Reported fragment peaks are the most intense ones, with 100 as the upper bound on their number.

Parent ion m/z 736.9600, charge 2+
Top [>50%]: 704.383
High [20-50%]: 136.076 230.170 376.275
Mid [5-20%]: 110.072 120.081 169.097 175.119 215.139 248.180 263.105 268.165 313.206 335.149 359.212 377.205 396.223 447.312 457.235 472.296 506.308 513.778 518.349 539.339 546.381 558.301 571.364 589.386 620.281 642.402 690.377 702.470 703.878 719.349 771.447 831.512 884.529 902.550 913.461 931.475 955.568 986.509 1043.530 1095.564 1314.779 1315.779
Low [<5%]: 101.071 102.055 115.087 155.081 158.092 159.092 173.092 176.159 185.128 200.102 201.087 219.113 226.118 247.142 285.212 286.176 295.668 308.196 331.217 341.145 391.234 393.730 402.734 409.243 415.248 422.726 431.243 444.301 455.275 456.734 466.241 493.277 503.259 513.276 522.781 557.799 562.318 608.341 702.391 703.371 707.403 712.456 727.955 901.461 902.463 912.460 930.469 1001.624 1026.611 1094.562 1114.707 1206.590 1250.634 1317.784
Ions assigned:
intact tag: 230.170
y1: 376.275
b1: 359.212
b3: 571.364
b2: 472.296
y4: 589.386
b5: 771.447
y7: 902.550
y3: 518.349
y5: 702.470
y2: 447.312
b4: 642.402
b6: 884.529
b7: 955.568
y6: 831.512
y8: 1001.624
y9: 1114.707
a1: 331.217
b8: 1026.611
precursor-H2O(2+): 727.955
imm(E): 102.055
a2: 444.301
Suggested sequence: [TMT6plex]-ELVAEIAAAK[TMT6plex], probability 99%
PTMs: a TMT 6/10/11-plex tag on the N-terminus and a TMT 6/10/11-plex tag on K10 | Calculated monoisotopic mass: 1471.9016 Da | Precursor error: +2.6 ppm | Intensity explained: 31% | Bonds covered: 9 of 9 | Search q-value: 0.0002 | Order taken from the database: none

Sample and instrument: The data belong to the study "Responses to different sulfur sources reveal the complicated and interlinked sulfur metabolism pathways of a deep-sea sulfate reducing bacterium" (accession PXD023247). Species: Oceanidesulfovibrio marinus. Recorded for this sample: run type: fraction series; strain: CS1; material: cells. Proteins were cut into peptides with trypsin. Spectra were acquired by HCD fragmentation; the instrument was Q Exactive Plus.